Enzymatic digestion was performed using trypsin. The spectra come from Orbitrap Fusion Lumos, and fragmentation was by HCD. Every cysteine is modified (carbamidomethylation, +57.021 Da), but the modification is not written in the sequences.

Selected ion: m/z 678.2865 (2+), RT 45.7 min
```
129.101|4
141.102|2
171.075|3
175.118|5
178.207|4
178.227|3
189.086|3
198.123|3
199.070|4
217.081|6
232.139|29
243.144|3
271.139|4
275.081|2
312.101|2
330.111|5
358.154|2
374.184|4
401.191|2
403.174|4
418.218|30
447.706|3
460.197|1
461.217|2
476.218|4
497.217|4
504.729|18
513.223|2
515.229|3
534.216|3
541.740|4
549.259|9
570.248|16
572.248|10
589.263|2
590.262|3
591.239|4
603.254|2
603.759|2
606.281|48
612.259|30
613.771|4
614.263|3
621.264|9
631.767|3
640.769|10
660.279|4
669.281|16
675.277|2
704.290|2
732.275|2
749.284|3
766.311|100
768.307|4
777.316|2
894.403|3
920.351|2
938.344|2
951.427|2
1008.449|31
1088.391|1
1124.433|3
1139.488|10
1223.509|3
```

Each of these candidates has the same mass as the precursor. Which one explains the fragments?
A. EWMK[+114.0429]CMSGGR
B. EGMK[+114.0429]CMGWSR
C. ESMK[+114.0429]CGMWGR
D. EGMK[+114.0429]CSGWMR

Answer: C
How many b and y ions does each candidate match? 6 for A, 3 for B, 16 for C and 4 for D.

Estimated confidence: 99%
Fragment ions:
mz,ion
766.311,y6
606.281,y5
1008.449,y7
418.218,y3
232.139,y2
504.729,y7 2+
669.281,precursor-H2O 2+
570.248,y8 2+
572.248,b4-H2O
1139.488,y8
549.259,y4
217.081,b2
175.118,y1
330.111,b3-H2O
199.070,b2-H2O
613.771,y9 2+
591.239,b9 2+
403.174,internal-K[+114.0429]C
374.184,internal-MK[+114.0429]
749.284,y6-NH3
590.262,b4
189.086,a2
1124.433,b8
534.216,internal-MK[+114.0429]C
589.263,y5-NH3
401.191,y3-NH3
732.275,b5-H2O
461.217,internal-SMK[+114.0429]
938.344,b7
920.351,b7-H2O
460.197,internal-K[+114.0429]CG